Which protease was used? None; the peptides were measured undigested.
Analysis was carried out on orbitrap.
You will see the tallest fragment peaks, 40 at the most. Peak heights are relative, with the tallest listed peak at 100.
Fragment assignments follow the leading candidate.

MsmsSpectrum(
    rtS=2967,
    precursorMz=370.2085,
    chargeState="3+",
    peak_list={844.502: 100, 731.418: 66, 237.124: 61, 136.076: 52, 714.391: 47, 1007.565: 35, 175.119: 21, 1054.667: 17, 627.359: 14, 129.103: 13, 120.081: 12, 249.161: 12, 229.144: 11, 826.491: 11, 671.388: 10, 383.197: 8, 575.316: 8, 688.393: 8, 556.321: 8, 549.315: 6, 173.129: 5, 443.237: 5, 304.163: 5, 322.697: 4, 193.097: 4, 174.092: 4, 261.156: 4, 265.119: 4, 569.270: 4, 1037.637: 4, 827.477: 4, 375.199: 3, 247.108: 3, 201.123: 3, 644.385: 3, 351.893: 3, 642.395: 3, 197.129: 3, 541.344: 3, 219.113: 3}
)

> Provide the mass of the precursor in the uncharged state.
The calculation (m/z − 1.00728) × 3 returns 1107.604 Da.

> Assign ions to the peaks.
136.076 (imm Y), 173.129 (int. IS-CO), 175.119 (y1), 201.123 (int. IS), 237.124 (a2), 247.108 (b2-H2O), 265.119 (b2), 304.163 (y2), 322.697 (y5²⁺), 443.237 (y3-NH3), 556.321 (y4-NH3), 627.359 (y5-NH3), 644.385 (y5), 714.391 (y6-NH3), 731.418 (y6), 826.491 (y7-H2O), 827.477 (y7-NH3), 844.502 (y7), 1007.565 (y8)

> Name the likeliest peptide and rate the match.
TYISAIRER
Chance of being right: 0.99
Also possible: none close

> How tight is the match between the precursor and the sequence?
Theoretical m/z 370.2085; mass error 0.0 ppm.